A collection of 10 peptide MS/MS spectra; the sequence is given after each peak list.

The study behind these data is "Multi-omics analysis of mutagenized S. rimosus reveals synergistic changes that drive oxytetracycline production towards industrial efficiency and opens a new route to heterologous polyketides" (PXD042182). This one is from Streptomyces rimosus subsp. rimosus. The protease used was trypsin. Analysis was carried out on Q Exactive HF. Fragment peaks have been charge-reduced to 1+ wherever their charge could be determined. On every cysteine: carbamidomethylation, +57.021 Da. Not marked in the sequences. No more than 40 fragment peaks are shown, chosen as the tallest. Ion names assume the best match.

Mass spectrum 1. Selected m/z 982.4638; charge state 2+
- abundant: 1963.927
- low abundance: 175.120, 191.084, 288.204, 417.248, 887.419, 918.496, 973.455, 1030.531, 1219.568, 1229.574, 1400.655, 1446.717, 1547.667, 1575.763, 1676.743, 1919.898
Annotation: y1 = 175.120, y2 = 288.204, y3 = 417.248, precursor-H2O++ = 973.455, y9 = 1030.531, y11-NH3 = 1229.574, y13 = 1446.717, b15 = 1547.667, y14 = 1575.763, b16 = 1676.743, precursor = 1963.927
Peptide matches: {"TTADETVTDAEAARDELR": "high, 90%"}
Mass error: +0.0 ppm; Share of listed intensity explained: 91%; Backbone bonds with an ion: 6 of 17

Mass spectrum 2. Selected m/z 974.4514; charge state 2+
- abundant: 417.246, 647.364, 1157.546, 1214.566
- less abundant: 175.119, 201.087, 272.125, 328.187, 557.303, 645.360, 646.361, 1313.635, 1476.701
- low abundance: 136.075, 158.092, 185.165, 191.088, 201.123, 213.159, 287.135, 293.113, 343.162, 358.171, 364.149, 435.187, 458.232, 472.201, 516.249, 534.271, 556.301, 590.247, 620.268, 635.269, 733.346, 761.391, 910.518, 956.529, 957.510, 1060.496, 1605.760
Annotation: imm. Y = 136.075, y1-NH3 = 158.092, y1 = 175.119, b2 = 201.087, b3 = 272.125, int(EY) = 293.113, b4 = 343.162, int(AEY) = 364.149, int(AAEY) = 435.187, b5 = 472.201, y5 = 620.268, b6 = 635.269, y6 = 733.346, y9 = 1060.496, y10 = 1157.546, y11 = 1214.566, y12 = 1313.635, y13 = 1476.701
Peptide matches: {"AEAAEYVGPPTELNESDR": "very high, 99%"}
Mass error: +1.3 ppm; Share of listed intensity explained: 54%; Backbone bonds with an ion: 11 of 17

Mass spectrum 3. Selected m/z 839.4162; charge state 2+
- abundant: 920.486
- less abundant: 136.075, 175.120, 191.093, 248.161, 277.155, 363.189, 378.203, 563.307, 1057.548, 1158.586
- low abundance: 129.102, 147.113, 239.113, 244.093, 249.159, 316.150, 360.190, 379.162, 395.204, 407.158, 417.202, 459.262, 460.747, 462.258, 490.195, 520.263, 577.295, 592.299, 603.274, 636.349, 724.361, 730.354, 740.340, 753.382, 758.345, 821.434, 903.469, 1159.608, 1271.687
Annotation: imm. Y = 136.075, y1 = 175.120, int(TH) = 239.113, b3 = 244.093, int(YL-CO) = 249.159, int(YL) = 277.155, int(YLT-H2O) = 360.190, int(YLT) = 378.203, a4 = 379.162, b4 = 407.158, y7++ = 460.747, y4 = 577.295, b6-H2O = 603.274, y10++ = 636.349, y5 = 724.361, a7 = 730.354, b7-H2O = 740.340, y12++ = 753.382, b7 = 758.345, y7-NH3 = 903.469, y7 = 920.486, y8 = 1057.548, y9 = 1158.586, y10 = 1271.687
Peptide matches: {"GDAYLTHPVFHQHR": "very high, 99%"}
Mass error: +0.4 ppm; Share of listed intensity explained: 69%; Backbone bonds with an ion: 9 of 13

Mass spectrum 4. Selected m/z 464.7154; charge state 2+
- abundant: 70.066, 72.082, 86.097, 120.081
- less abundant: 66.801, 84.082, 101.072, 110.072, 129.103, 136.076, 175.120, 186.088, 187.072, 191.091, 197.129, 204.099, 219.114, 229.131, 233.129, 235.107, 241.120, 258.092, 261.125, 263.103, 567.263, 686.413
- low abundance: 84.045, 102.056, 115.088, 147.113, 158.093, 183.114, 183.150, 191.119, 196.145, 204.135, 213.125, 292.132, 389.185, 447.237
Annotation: imm. P = 70.066, imm. V = 72.082, imm. K-NH3 = 84.082, imm. F = 120.081, y1-H2O = 129.103, imm. Y = 136.076, y1 = 147.113, a2 = 235.107, b2 = 263.103, y4 = 567.263
Peptide matches: {"FDVPCYK": "high, 90%"}
Mass error: +0.2 ppm; Share of listed intensity explained: 43%; Backbone bonds with an ion: 3 of 6

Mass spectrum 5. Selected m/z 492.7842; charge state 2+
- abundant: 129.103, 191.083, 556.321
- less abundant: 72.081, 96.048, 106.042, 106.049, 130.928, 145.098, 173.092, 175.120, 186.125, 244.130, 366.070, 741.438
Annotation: imm. V = 72.081, a2 = 145.098, b2 = 173.092, y1 = 175.120, int(GK) = 186.125, b3 = 244.130, y5 = 556.321, y7 = 741.438
Peptide matches: {"TAAGKPVANR": "high, 90%"}
Mass error: +2.7 ppm; Share of listed intensity explained: 53%; Backbone bonds with an ion: 4 of 9

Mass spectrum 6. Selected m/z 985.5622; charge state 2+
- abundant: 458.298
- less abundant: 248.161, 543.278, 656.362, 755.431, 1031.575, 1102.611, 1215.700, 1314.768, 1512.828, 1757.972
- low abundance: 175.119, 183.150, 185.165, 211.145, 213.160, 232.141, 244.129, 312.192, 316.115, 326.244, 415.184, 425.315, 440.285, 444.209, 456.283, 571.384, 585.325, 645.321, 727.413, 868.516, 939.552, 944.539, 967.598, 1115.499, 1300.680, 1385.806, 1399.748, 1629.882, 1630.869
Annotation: int(IP-CO) = 183.150, a2 = 185.165, int(IP) = 211.145, b2 = 213.160, int(KD) = 244.129, y2 = 248.161, int(PIT) = 312.192, int(DEA) = 316.115, int(DEAV) = 415.184, y4-H2O = 440.285, int(KDEA) = 444.209, b4 = 456.283, y4 = 458.298, y5 = 571.384, b5 = 585.325, b6 = 656.362, b7 = 755.431, b8 = 868.516, b9 = 939.552, y9 = 944.539, y10 = 1031.575, y11 = 1102.611, y12 = 1215.700, y13 = 1314.768, y14 = 1385.806, b14 = 1399.748, b15 = 1512.828, y16 = 1629.882, y17 = 1757.972
Peptide matches: {"LVKDEAVLASNTSAIPITK": "very high, 99%"}
Mass error: +0.1 ppm; Share of listed intensity explained: 85%; Backbone bonds with an ion: 12 of 18

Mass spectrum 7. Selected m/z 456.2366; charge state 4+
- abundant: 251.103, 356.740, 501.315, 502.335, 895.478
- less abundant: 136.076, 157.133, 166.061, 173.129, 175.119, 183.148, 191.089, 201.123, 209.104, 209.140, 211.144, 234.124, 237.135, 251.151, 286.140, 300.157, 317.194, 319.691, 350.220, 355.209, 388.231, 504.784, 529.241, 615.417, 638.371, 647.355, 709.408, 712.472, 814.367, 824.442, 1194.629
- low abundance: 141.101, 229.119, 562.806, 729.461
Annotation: imm. Y = 136.076, y1 = 175.119, int(DL-CO) = 201.123, int(AH) = 209.104, int(HV-CO) = 209.140, int(DL) = 229.119, int(HV) = 237.135, a2 = 251.103, int(IH) = 251.151, int(VAD) = 286.140, int(ADL) = 300.157, y3 = 317.194, y6++ = 319.691, int(IHV) = 350.220, y7++ = 355.209, y4 = 388.231, y5 = 501.315, y10++ = 504.784, b4 = 529.241, y6 = 638.371, y13++ = 647.355, y7 = 709.408, b7 = 814.367, y8 = 824.442, y9 = 895.478, y12 = 1194.629
Peptide matches: {"DYIHVADLADAHLAAAR": "very high, 99%"}
Mass error: +0.2 ppm; Share of listed intensity explained: 67%; Backbone bonds with an ion: 11 of 16

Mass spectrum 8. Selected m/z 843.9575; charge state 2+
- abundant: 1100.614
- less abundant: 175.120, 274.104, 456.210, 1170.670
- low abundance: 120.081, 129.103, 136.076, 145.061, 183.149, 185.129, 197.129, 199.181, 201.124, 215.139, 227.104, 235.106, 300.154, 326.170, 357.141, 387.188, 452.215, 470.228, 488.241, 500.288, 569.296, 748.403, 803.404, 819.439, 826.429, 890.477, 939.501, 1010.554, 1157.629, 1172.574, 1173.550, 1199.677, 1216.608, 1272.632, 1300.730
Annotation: imm. F = 120.081, b2 = 145.061, y1 = 175.120, int(IA) = 185.129, int(VP) = 197.129, int(TV) = 201.124, int(IT) = 215.139, b3 = 274.104, int(PVE) = 326.170, b4 = 387.188, b5-H2O = 470.228, b5 = 488.241, y4 = 500.288, b6-H2O = 569.296, y6 = 748.403, y7 = 819.439, y8 = 890.477, y10 = 1100.614, y11 = 1199.677, y12 = 1300.730
Peptide matches: {"SGEITVPIAATFPVER": "very high, 99%"}
Mass error: +1.0 ppm; Share of listed intensity explained: 67%; Backbone bonds with an ion: 10 of 15

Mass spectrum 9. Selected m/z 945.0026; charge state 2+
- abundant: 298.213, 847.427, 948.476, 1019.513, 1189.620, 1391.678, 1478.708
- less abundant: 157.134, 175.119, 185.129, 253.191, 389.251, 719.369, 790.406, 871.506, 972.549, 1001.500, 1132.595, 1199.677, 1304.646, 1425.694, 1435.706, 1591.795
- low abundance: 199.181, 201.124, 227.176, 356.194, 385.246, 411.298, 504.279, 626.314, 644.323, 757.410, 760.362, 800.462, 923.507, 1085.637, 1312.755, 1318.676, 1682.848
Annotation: a2 = 157.134, y1 = 175.119, b2 = 185.129, int(LI-CO) = 199.181, int(LS) = 201.124, int(LI) = 227.176, b3 = 298.213, y3 = 389.251, b4 = 411.298, y4 = 504.279, y6 = 719.369, b8 = 757.410, y7 = 790.406, y8 = 847.427, y9 = 948.476, y10-H2O = 1001.500, y10 = 1019.513, y11 = 1132.595, y12 = 1189.620, y13 = 1304.646, y14 = 1391.678, y15 = 1478.708, y16 = 1591.795
Peptide matches: {"ALILSSDGLATGASQDLTR": "very high, 99%"}
Mass error: +0.3 ppm; Share of listed intensity explained: 80%; Backbone bonds with an ion: 15 of 18

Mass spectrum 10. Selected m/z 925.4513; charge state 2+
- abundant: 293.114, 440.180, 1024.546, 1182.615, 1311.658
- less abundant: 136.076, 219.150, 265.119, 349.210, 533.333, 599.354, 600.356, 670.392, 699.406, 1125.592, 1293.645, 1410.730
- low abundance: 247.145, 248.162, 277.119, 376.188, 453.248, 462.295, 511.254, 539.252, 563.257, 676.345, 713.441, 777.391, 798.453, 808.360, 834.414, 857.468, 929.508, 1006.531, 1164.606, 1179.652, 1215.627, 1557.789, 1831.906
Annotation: imm. Y = 136.076, int(FV-CO) = 219.150, int(FV) = 247.145, y2 = 248.162, a2 = 265.119, int(EF) = 277.119, b2 = 293.114, y3 = 349.210, int(EFV) = 376.188, b3 = 440.180, y4 = 462.295, a4 = 511.254, y5 = 533.333, b4 = 539.252, int(PEQHA) = 563.257, y6 = 670.392, int(PEQHAL) = 676.345, y7 = 798.453, b7-H2O = 808.360, y9-H2O = 1006.531, y9 = 1024.546, y10 = 1125.592, y11-H2O = 1164.606, y11 = 1182.615, y12-H2O = 1293.645, y12 = 1311.658, y13 = 1410.730, y14 = 1557.789
Peptide matches: {"YEFVEGTPEQHALTTK": "very high, 99%"}
Mass error: -0.7 ppm; Share of listed intensity explained: 79%; Backbone bonds with an ion: 12 of 15